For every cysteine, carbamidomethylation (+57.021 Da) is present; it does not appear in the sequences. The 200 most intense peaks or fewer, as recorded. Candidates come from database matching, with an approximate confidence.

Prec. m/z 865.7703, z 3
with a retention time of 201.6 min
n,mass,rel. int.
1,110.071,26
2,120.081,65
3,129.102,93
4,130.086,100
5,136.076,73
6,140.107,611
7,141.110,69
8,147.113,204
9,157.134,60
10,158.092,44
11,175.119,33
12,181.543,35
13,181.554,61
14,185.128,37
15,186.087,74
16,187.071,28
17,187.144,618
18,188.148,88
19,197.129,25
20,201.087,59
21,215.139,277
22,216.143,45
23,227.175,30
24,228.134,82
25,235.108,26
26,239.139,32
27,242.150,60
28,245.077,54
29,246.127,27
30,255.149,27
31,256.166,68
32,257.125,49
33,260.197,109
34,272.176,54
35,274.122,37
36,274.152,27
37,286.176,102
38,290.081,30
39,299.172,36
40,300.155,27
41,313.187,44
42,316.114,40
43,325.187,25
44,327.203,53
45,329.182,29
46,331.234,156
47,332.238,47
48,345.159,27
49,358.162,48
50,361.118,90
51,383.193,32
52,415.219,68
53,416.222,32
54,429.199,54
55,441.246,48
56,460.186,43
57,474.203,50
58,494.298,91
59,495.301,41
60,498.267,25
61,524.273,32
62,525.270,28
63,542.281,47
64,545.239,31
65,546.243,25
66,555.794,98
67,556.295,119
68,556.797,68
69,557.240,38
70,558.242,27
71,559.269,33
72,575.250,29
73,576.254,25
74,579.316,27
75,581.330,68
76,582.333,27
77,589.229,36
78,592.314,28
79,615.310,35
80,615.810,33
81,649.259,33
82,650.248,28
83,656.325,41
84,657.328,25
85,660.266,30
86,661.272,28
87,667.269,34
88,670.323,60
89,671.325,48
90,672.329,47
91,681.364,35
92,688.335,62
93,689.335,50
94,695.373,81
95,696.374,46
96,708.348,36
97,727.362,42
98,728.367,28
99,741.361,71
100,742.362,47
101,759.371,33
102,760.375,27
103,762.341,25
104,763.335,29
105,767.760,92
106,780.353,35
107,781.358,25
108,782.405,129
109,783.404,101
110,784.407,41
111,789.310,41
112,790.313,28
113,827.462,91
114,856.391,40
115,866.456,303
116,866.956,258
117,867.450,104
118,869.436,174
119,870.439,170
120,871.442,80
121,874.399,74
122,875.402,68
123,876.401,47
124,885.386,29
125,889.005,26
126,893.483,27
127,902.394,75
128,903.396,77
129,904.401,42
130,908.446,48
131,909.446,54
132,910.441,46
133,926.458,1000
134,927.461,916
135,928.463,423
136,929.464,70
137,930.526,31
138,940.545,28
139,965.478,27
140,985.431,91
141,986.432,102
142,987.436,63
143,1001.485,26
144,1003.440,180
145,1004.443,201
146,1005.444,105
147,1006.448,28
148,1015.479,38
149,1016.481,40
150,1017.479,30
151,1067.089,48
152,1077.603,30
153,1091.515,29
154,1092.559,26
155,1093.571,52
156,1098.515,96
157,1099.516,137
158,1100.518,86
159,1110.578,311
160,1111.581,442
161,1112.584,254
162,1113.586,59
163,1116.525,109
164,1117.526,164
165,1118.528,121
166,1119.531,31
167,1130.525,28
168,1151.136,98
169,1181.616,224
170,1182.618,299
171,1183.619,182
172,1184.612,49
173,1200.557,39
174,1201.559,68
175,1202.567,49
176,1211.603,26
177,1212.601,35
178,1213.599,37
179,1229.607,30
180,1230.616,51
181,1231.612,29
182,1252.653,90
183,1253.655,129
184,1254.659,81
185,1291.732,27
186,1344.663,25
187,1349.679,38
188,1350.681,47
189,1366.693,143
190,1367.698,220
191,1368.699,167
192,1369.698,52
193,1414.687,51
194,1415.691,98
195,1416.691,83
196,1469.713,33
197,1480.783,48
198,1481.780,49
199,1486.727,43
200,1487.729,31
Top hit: TIAECLADELINAAK(+56.03)GSSNSYAIK
Certainty: 0.90
Other contenders: none in contention
Formula: C111H183N29O40S; Precursor error: -0.3 ppm; Matched intensity: 66%; Bonds covered: 22 of 23; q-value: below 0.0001; Source protein: Small ribosomal subunit protein uS7 (RPS5, P46782); Position in protein: 168-191; Protein's organism: Homo sapiens; Residues whose order the peaks leave open: T1-I2
Fragment ions:
147.113	y1
260.197	y2
331.234	y3
494.298	y4
581.330	y5
695.373	y6
782.405	y7
869.436	y8
926.458	y9
1110.578	y10
555.794	y10 2+
1181.616	y11
1252.653	y12
1366.693	y13
215.139	b2
286.176	b3
415.219	b4
575.250	b5
688.335	b6
759.371	b7
874.399	b8
1003.440	b9
1116.525	b10
1229.607	b11
1414.687	b13
129.102	y1-H2O
130.086	y1-NH3
239.139	y4-NH3 2+
383.193	y7-NH3 2+
908.446	y9-H2O
1349.679	y13-NH3
197.129	b2-H2O
557.240	b5-H2O
670.323	b6-H2O
741.361	b7-H2O
856.391	b8-H2O
985.431	b9-H2O
1098.515	b10-H2O
1211.603	b11-H2O
187.144	a2
157.134	internal IA-CO
158.092	internal NA-CO
185.128	internal IA
186.087	internal NA
187.071	internal AD
201.087	internal AE
227.175	internal LI
228.134	internal IN
235.108	internal YA
242.150	internal K(+56.03)G
245.077	internal DE
246.127	internal CL-CO
256.166	internal AK(+56.03)
257.125	internal NAA
274.122	internal CL
290.081	internal EC
299.172	internal INA
300.155	internal LAD
313.187	internal AK(+56.03)G
316.114	internal ADE
327.203	internal AAK(+56.03)
329.182	internal K(+56.03)GS
345.159	internal CLA
358.162	internal DEL
361.118	internal AEC
429.199	internal LADE
441.246	internal NAAK(+56.03)
460.186	internal CLAD
474.203	internal IAEC
136.076	imm Y
188.148	a2 isotope
216.143	b2 isotope
332.238	y3 isotope
416.222	b4 isotope
495.301	y4 isotope
556.295	y10 2+ isotope
556.797	y10 2+ 2nd isotope
558.242	b5-H2O isotope
582.333	y5 isotope
671.325	b6-H2O isotope
689.335	b6 isotope
696.374	y6 isotope
742.362	b7-H2O isotope
760.375	b7 isotope
783.404	y7 isotope
784.407	y7 2nd isotope
870.439	y8 isotope
871.442	y8 2nd isotope
875.402	b8 isotope
876.401	b8 2nd isotope
909.446	y9-H2O isotope
927.461	y9 isotope
928.463	y9 2nd isotope
929.464	y9 3rd isotope
986.432	b9-H2O isotope
987.436	b9-H2O 2nd isotope
1004.443	b9 isotope
1005.444	b9 2nd isotope
1006.448	b9 3rd isotope
1182.618	y11 isotope
1183.619	y11 2nd isotope
1184.612	y11 3rd isotope
1212.601	b11-H2O isotope
1213.599	b11-H2O 2nd isotope
1253.655	y12 isotope
1254.659	y12 2nd isotope
1350.681	y13-NH3 isotope
1367.698	y13 isotope
1368.699	y13 2nd isotope
1369.698	y13 3rd isotope

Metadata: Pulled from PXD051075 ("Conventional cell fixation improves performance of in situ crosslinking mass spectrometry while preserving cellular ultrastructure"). The study covers Escherichia coli and Homo sapiens. Conditions of this sample: strain: A549; material: cells; treatment: no fixation; dose: 1 mM labeling reagent; time: 30 min labeling; medium: Ham's F-12K with 10% FBS. Proteins were subjected to digestion with trypsin. Acquired on Orbitrap Eclipse with HCD.